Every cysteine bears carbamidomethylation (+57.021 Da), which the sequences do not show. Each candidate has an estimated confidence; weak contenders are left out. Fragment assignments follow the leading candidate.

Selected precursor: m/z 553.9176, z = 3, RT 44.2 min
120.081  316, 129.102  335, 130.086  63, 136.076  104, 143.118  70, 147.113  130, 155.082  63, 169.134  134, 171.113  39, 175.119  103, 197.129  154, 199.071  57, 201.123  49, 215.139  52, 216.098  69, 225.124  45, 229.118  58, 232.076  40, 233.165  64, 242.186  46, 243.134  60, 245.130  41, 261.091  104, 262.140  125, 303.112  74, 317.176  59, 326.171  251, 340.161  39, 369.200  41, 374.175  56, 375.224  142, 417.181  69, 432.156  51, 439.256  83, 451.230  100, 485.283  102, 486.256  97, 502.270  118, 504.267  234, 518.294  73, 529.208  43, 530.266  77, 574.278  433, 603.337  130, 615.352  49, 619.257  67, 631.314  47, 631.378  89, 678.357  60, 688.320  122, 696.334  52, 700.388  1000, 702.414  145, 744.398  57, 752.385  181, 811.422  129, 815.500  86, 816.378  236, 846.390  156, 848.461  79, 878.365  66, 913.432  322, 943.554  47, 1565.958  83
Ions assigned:
mz,ion
574.278,y5
913.432,y9
120.081,Imm-F
816.378,y8
688.320,y6
175.119,y1
303.112,b3
432.156,b4
529.208,b5
232.076,b2
340.161,internal PGAN
Best candidate: CAAEPFAPGANPMNGR
P(correct): 0.99
Error: +1.0 ppm; Bond coverage: 9 of 15; Measured neutral mass: 1658.731 Da; Residues the ladder does not order: C1-A2, F6-A7, G9-A10, P12-G15
Probable second peptide in the scan: LKMEIESQPVELDK (3+, m/z 553.63): y1 147.113, b2 242.186, y2 262.140, y3 375.224, b4 502.270, y4 504.267, y5 603.337, b5 615.352, y6 700.388, b6 744.398

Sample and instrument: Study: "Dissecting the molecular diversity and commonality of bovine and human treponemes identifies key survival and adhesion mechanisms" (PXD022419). Recorded for this sample: organism: Treponema phagedenis; material: cell pellet. Cleaved with trypsin. The measurements were made on Q Exactive.